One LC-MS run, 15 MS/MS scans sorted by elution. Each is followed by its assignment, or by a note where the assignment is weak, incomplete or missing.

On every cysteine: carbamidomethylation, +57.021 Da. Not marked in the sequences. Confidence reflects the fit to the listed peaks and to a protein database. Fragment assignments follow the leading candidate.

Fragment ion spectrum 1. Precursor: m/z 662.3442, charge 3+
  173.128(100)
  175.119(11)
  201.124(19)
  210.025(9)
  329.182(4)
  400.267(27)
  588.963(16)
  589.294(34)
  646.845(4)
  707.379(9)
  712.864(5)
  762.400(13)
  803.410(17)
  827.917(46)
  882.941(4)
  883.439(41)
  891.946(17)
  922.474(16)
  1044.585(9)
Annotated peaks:
* 175.119 = y1 +R
* 1044.585 = y9
* 712.864 = y12^2 +DQH
* 762.400 = y13^2 +V
* 827.917 = y14^2 +M
* 891.946 = y15^2 +Q
* 201.124 = b2 +SL
* 329.182 = b3 +Q
* 646.845 = y11-NH3^2
* 882.941 = y15-H2O^2
* 883.439 = y15-NH3^2
* 173.128 = a2
Peptide: SLQMVDQHGKSENQLLR at M+2 - tentative; or SLQMVDQHGKTDNQLLR at M+2 - tentative

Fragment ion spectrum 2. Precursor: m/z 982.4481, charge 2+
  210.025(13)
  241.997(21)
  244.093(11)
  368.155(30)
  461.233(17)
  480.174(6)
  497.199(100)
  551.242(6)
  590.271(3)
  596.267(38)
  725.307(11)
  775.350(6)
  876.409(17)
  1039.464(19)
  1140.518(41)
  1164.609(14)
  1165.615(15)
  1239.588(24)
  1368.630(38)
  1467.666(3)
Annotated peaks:
* 461.233 = y4
* 590.271 = y5 +E
* 775.350 = y7 +NA
* 876.409 = y8 +T
* 1039.464 = y9 +Y
* 1140.518 = y10 +T
* 1239.588 = y11 +V
* 1368.630 = y12 +E
* 368.155 = b4
* 497.199 = b5 +E
* 596.267 = b6 +V
* 725.307 = b7 +E
* 480.174 = b5-NH3
* 244.093 = int(NE)
Peptide: VN[-17.0265]GNEVEVTYTNAEGEQK - speculative; or VNGN[-17.0265]EVEVTYTNAEGEQK - speculative

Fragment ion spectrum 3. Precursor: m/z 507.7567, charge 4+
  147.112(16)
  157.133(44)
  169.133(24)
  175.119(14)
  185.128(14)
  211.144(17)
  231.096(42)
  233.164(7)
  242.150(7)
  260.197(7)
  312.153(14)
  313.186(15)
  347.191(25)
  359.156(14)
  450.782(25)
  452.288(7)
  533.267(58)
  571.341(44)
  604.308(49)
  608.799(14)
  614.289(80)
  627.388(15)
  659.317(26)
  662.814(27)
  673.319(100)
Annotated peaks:
* 147.112 = y1 +K
* 347.191 = y3 +AE
* 533.267 = y4 +W
* 604.308 = y5 +A
* 614.289 = b11^2
* 662.814 = b12^2 +P
* 233.164 = a2
Peptide: LFDGLRHDSGEPVAWAEK at M+1 - good
Calculated monoisotopic mass: 2025.9908 Da; Share of listed intensity explained: 37%

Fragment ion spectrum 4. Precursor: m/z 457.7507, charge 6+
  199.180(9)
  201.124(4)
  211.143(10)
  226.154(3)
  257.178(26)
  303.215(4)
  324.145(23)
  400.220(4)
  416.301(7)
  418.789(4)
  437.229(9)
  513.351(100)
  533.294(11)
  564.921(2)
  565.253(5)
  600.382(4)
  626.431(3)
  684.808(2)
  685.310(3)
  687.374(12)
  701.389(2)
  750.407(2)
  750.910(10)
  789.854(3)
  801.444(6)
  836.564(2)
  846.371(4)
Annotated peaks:
* 303.215 = y2 +KR
* 416.301 = y3 +I
* 513.351 = y4 +P
* 257.178 = y4^2
* 626.431 = y5 +I
* 836.564 = y7 +PL
* 418.789 = y7^2
* 211.143 = int(LP)
* 324.145 = int(WH)
* 437.229 = int(LWH)
Peptide: VLWHPCTQMKDHEQLPLIPIKR at M+2 - tentative

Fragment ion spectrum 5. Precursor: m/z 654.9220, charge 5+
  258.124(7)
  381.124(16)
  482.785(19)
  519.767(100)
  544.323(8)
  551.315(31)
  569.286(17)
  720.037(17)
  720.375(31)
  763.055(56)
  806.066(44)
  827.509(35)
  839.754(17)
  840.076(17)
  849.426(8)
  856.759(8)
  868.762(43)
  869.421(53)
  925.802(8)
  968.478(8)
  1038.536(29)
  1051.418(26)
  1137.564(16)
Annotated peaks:
* 544.323 = y5
* 827.509 = y8 +GLL
* 482.785 = y9^2 +H
* 551.315 = y10^2 +H
* 720.037 = y19^3
* 763.055 = y20^3 +E
* 806.066 = y21^3 +E
* 839.754 = y22^3 +T
* 868.762 = y23^3 +S
* 381.124 = int(CYG)
* 720.375 = y19^3 M+1
Peptide: VACYGLSTEEQAREQIESDHHGLLAQAVR at M+3 - good
Calculated monoisotopic mass: 3266.5738 Da; Share of listed intensity explained: 51%

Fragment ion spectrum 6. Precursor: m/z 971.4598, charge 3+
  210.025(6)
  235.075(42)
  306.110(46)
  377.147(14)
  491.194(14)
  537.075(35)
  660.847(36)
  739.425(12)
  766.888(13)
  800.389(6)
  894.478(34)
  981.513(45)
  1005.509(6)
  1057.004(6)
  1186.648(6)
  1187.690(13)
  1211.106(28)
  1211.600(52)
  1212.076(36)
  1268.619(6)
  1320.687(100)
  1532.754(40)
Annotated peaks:
* 894.478 = y8
* 981.513 = y9 +S
* 1320.687 = y12 +PEI
* 660.847 = y12^2
* 1532.754 = y14 +PD
* 766.888 = y14^2
* 1211.106 = y22^2
* 235.075 = b2 +SM[+15.9949]
* 306.110 = b3 +A
* 377.147 = b4 +A
* 491.194 = b5 +N
* 800.389 = b8 +PIV
* 1211.600 = y22^2 M+1
Peptide: SM[+15.9949]AANPIVFACSNPDPEISPELAHATR at M+1 - fair; or SM[+15.9949]AANPIVFACSN[+0.9840]PDPEISPELAHATR - speculative

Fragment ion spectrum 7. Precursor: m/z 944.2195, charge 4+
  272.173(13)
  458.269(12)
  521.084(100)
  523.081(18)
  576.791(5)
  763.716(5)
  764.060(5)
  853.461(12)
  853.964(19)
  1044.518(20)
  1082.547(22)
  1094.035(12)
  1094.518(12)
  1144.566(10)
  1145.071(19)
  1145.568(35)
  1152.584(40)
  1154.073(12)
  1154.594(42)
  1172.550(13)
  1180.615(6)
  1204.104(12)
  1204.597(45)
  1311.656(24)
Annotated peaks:
* 1311.656 = y12
* 1044.518 = y19^2
* 1094.035 = y20^2 +V
* 1144.566 = y21^2 +T
* 1172.550 = b11
* 1145.071 = y21^2 M+1
* 1145.568 = y21^2 M+2
Peptide: LKDSDQGKADNLEATVDAYLADKPLAAGQQDEINR at M+1 - tentative

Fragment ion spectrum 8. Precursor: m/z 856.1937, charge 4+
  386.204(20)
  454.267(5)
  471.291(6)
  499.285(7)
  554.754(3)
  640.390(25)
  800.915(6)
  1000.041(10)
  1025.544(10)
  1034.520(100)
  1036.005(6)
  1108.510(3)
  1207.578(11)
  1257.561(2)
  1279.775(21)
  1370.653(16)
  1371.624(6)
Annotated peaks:
* 1279.775 = y12
* 640.390 = y12^2
* 1108.510 = b9
* 554.754 = b9^2
* 1207.578 = b10 +V
* 1370.653 = b11 +Y
Peptide: EFGRDQFEVVYPSVSAEAEPPVTVVDKVVAR at M+2 - tentative

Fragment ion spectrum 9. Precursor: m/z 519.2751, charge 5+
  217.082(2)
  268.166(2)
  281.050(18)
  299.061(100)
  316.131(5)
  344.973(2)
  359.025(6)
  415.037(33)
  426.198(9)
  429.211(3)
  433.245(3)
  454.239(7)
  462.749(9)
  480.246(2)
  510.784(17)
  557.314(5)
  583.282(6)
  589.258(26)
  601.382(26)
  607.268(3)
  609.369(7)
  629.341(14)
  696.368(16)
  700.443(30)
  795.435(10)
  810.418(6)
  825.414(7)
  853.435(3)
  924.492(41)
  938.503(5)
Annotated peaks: nothing assigned
Peptide: no reliable match

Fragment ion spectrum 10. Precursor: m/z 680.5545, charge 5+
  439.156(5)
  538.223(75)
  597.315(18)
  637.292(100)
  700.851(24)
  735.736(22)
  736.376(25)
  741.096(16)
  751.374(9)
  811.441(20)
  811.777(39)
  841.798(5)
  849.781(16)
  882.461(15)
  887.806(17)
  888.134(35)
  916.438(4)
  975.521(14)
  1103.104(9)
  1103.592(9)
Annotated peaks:
* 975.521 = y15^2
* 1103.104 = y18^2 +AAL
* 735.736 = y18^3
* 811.441 = y21^3 +GGL
* 849.781 = y22^3 +D
* 887.806 = y23^3 +N
* 439.156 = b4
* 538.223 = b5 +V
* 637.292 = b6 +V
* 736.376 = b7 +V
* 811.777 = y21^3 M+1
* 888.134 = y23^3 M+1
Peptide: HADDVVVNDGGLAALHEQIDRLHHFYLTLK at M+2 - good; or HADDVVVN[+0.9840]DGGLAALHEQIDRLHHFYLTLK at M+1 - speculative
Calculated monoisotopic mass: 3395.7375 Da; Share of listed intensity explained: 79%

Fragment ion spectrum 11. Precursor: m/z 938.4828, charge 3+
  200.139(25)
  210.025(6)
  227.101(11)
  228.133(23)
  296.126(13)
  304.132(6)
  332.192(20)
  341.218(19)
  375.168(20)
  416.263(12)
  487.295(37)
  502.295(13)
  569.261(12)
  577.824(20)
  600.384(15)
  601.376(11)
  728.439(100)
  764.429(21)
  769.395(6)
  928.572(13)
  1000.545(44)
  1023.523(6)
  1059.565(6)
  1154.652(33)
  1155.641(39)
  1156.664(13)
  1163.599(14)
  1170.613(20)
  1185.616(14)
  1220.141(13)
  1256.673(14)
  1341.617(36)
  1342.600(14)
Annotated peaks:
* 332.192 = y3 +GQK
* 502.295 = y5 +AV
* 601.376 = y6 +V
* 764.429 = y7 +Y
* 1023.523 = y9 +CV
* 1170.613 = y10 +F
* 304.132 = b3 +TAM
* 375.168 = b4 +A
* 769.395 = b8-H2O
Peptide: TAMAIDAIINQKDSGIFCVYVAVGQK at M+1 - tentative; or TAMAIDAIIN[+0.9840]QKDSGIFCVYVAVGQK - speculative; or TAMAIDAIINQ[+0.9840]KDSGIFCVYVAVGQK - speculative

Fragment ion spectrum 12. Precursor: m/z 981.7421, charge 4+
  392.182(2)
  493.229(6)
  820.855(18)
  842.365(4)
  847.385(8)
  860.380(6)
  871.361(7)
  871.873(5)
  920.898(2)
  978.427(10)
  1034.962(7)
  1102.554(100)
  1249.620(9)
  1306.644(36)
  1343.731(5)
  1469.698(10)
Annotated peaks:
* 847.385 = y7
* 820.855 = y14^2
* 978.427 = y17^2 +DVT
* 1034.962 = y18^2 +L
* 1343.731 = b13
* 1249.620 = b35^3
Peptide: ILLTASGGPFRETPVEALLDVTPEQACAHPNWSMGR at M+3 - tentative

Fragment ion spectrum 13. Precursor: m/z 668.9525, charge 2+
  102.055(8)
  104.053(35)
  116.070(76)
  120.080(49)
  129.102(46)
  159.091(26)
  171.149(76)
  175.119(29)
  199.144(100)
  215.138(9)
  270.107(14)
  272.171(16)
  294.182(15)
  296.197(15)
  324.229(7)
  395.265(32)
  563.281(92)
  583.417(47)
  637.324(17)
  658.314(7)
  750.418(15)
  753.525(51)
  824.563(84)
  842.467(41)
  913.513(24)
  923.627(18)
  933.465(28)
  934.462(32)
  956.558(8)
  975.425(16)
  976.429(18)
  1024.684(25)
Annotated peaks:
* 583.417 = y5
* 753.525 = y7 +GL
* 824.563 = y8 +A
* 923.627 = y9 +V
* 1024.684 = y10 +T
* 199.144 = b2 +VV
* 129.102 = y1-H2O
* 395.265 = b4-H2O
* 171.149 = a2
* 215.138 = int(LT)
* 324.229 = int(LPL)
Peptide: VVLTVAGLPLILK at M+1 - firm
Calculated monoisotopic mass: 1334.8901 Da; Share of listed intensity explained: 46%

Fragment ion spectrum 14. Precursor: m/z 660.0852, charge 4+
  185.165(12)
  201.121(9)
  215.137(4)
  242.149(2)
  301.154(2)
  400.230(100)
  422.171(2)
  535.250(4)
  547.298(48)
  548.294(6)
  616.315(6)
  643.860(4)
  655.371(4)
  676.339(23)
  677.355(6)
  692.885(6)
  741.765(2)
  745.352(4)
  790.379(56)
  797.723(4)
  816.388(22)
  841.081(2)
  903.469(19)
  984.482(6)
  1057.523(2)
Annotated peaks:
* 400.230 = y4
* 547.298 = y5 +F
* 676.339 = y6 +E
* 790.379 = y7 +N
* 903.469 = y8 +I
* 301.154 = b3 +ATQ
* 242.149 = int(IQ)
Peptide: ATQM[+15.9949]ALDAIQILGGNGYINEFPAGR at M+1 - good
Calculated monoisotopic mass: 2635.3064 Da; Share of listed intensity explained: 71%

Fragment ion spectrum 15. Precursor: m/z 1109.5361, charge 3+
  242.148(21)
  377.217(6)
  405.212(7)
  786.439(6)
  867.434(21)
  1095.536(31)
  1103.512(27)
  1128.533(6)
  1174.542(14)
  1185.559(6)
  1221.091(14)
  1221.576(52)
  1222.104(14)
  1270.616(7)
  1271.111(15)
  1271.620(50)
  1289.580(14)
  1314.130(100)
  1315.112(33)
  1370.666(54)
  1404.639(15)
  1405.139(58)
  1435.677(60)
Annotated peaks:
* 867.434 = y7
* 1095.536 = y9 +ID
* 1185.559 = y19^2
* 1221.091 = y20^2 +A
* 1270.616 = y21^2 +V
* 1314.130 = y22^2 +S
* 1370.666 = y23^2 +I
* 1271.111 = y21^2 M+1
Peptide: LAN[+0.9840]GTEISVADFIQIDEWIDIDTRDNSFK - good
Calculated monoisotopic mass: 3325.5990 Da; Share of listed intensity explained: 39%

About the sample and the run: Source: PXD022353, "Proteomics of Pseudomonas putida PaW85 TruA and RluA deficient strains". Biological source: Pseudomonas putida KT2440. Conditions of this sample: strain: PaW85 (KT2440 isogenic); material: whole cells; genotype: rluA deletion; medium: M9 glucose + casamino acids; time: mid-log phase. Proteins were cut into peptides with trypsin. Recorded on LTQ Orbitrap XL.